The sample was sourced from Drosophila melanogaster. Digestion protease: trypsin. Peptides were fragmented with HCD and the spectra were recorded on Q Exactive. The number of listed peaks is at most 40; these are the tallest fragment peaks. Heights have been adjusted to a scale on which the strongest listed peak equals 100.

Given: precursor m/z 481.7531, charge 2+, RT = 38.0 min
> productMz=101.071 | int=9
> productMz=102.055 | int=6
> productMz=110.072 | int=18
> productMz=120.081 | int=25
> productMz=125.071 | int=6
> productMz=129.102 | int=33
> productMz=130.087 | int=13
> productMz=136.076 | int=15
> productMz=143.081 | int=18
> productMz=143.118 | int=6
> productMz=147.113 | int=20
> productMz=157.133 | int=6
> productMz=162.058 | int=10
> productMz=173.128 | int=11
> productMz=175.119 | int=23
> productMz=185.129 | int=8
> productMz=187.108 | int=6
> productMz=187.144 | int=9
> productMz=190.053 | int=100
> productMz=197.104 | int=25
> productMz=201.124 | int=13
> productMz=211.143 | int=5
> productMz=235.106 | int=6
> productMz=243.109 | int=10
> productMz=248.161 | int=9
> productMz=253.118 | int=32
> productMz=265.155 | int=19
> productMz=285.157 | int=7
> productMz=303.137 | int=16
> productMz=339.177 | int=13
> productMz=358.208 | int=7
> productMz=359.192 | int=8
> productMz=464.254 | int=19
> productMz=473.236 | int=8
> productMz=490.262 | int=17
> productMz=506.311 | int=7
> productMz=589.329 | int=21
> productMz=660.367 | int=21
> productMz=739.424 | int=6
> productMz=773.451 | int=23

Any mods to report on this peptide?
The answer is yes: acetylation on the N-terminus and oxidation on M1.

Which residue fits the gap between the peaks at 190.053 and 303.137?
Peak-to-peak difference 113.084; matches leucine or isoleucine (L/I), residue mass 113.084.

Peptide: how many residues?
Residues: 8.

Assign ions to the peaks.
147.113 y1 +K, 248.161 y2 +T, 490.262 y4 +NQ, 589.329 y5 +V, 660.367 y6 +A, 773.451 y7 +L, 190.053 b1 +(ac)-M(ox), 303.137 b2 +L, 129.102 y1-H2O, 130.087 y1-NH3, 358.208 y3-H2O, 359.192 y3-NH3, 162.058 a1, 157.133 int(LA-CO), 185.129 int(LA), 243.109 int(NQ), 285.157 int(AVN), 101.071 imm(Q)

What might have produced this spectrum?
(ac)-M(ox)LAVNQTK
Probability: 0.99
Also possible: none

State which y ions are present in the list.
y1, y2, y4, y5, y6 and y7.